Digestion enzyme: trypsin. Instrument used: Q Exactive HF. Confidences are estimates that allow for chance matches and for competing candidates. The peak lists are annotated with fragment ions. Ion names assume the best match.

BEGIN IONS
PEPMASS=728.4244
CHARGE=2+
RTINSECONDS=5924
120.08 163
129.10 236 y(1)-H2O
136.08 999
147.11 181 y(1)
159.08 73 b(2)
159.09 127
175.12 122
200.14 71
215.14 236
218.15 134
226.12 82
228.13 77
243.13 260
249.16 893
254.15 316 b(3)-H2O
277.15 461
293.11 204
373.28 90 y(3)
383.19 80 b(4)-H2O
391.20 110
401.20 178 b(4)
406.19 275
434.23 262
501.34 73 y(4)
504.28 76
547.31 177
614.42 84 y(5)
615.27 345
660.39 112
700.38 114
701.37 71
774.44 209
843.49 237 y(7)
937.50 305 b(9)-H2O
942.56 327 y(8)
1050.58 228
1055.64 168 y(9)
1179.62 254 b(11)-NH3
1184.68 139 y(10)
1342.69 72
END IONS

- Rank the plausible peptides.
  1. GTIEIVNDIQLLK (0.99)
Probable second peptide in the scan: LYELYNIITDAK (2+), giving y(2) 218.15, b(2) 277.15, b(3) 406.19, y(4) 434.23, y(5) 547.31, y(6) 660.39, y(7) 774.44, y(9) 1050.58, y(11) 1342.69